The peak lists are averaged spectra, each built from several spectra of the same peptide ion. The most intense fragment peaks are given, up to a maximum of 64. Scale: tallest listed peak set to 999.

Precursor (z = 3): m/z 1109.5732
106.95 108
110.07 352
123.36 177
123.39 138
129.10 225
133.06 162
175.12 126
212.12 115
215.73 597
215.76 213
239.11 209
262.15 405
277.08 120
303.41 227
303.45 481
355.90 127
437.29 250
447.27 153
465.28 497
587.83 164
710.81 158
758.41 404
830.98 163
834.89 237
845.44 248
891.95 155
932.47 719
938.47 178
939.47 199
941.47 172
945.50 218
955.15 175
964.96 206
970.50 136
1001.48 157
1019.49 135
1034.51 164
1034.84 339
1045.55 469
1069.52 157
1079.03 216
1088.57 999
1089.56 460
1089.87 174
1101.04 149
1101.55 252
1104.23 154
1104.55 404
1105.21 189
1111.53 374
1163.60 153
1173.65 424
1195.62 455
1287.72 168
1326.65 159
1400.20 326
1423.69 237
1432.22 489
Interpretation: IITHPNFN[Deamidated]GNTLDNDIM[Oxidation]LIKLSSPATLNSR
Confidence in the match: weak, 45%
Lower-ranked matches: IITHPNFNGNTLDN[Deamidated]DIM[Oxidation]LIKLSSPATLNSR [very weak, 35%]; IITHPNFNGN[Deamidated]TLDNDIM[Oxidation]LIKLSSPATLNSR [very weak, 5%]; IITHPN[Deamidated]FNGNTLDNDIM[Oxidation]LIKLSSPATLNSR [very weak, 5%]
The site of the modification is ambiguous.
Fragment matches under the best match:
  110.07 immonium H
  175.12 y(1)
  262.15 y(2)
  437.29 a(4)
  447.27 b(4)-18
  465.28 b(4)
  758.41 y(7)
  845.44 y(8)
  932.47 y(9)
  938.47 b(8)
  939.47 b(8) iso1
  1045.55 y(10)
  1101.04 y(20)-17^2
  1101.55 y(20)-17^2 iso1
  1173.65 y(11)

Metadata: The sample analysed here came from Escherichia coli. Fragmentation was carried out by HCD.